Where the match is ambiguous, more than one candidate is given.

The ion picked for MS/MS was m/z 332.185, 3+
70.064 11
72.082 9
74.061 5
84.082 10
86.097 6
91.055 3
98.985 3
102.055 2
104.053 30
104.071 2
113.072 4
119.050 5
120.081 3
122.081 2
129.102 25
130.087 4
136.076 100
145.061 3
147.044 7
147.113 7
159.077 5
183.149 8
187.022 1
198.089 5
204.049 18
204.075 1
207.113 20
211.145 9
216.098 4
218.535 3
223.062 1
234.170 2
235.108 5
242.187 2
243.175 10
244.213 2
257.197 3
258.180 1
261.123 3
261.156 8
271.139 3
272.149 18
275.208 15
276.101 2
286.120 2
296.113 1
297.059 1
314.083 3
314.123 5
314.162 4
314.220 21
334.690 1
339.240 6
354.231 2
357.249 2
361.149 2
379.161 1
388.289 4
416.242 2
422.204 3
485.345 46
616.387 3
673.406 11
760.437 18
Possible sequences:
- YASGMPIKK - 0.99
Molecular formula: C45H75N11O12S | Calculated mass: 993.5317 Da | Bond coverage: 8 of 8 | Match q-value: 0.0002 | Precursor neutral mass: 993.533 Da | Stretches of unproven order: none
Peak annotations:
y1: 147.11
y1^2: 74.06
y2: 275.21
y3: 388.29
y4: 485.35
y4^2: 243.18
y5: 616.39
y6: 673.41
y7: 760.44
y8^2: 416.24
b2: 235.11
b4: 379.16
y1-H2O: 129.10
y1-NH3: 130.09
y2-H2O: 257.20
y2-NH3: 258.18
b4-H2O: 361.15
a2: 207.11
int. SG: 145.06
int. AS: 159.08
int. PI-CO: 183.15
int. ASG-H2O: 198.09
int. PI: 211.15
int. ASG: 216.10
int. IK: 242.19
int. SGM: 276.10
int. GMP: 286.12
int. PIK: 339.24
imm P: 70.06
imm K-NH3: 84.08
imm L/I: 86.10
imm M: 104.05
imm Y: 136.08

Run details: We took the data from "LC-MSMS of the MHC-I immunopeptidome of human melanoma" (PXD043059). Derived from Homo sapiens. Conditions of this sample: extract: MHC class I immunoprecipitated peptides. The peptides went into the measurement without being digested by a protease. The instrument in this experiment was orbitrap.